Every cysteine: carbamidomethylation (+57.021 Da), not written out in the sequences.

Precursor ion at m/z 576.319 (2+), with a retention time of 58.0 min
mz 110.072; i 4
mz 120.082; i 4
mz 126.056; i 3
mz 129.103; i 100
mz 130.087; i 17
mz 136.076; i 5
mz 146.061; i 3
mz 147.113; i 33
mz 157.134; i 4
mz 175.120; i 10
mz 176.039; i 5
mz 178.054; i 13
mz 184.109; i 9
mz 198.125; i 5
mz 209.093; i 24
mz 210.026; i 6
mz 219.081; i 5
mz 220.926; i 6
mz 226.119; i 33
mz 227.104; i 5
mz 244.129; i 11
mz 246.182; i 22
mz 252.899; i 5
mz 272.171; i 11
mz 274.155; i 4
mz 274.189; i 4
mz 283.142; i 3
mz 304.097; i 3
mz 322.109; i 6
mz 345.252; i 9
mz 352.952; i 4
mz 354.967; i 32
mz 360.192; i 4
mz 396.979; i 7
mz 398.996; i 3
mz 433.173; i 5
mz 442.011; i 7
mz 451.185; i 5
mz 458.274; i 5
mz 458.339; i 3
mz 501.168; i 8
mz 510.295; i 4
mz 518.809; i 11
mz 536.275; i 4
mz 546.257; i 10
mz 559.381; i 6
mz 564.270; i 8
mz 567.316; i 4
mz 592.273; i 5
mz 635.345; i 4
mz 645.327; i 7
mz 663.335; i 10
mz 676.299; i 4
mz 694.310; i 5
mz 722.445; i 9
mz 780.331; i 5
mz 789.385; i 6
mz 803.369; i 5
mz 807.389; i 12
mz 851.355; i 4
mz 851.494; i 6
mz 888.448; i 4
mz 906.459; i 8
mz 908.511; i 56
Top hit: DKGEYTLVVK [confident, 99%]
Chemical formula: C52H86N12O17; Intensity explained: 58%; Cleavages seen: 9 of 9; From protein: Filamin-A (FLNA, P21333); Taxon: Homo sapiens; Precursor neutral mass: 1150.623 Da; Residues the ladder does not order: none
Fragment matches: 129.103 y1-H2O; 130.087 y1-NH3; 136.076 immonium Y; 147.113 y1; 226.119 b2-H2O; 227.104 b2-NH3; 244.129 b2; 246.182 y2; 283.142 b3-H2O; 345.252 y3; 451.185 internal GEYT; 458.339 y4; 510.295 y9-NH3²⁺; 518.809 y9²⁺; 559.381 y5; 567.316 p-H2O²⁺; 676.299 b6-H2O; 694.310 b6; 722.445 y6; 789.385 b7-H2O; 807.389 b7; 851.494 y7; 888.448 b8-H2O; 906.459 b8; 908.511 y8

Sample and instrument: Sample source (organism): Homo sapiens. The enzyme used for digestion was trypsin. How were the ions fragmented? By HCD.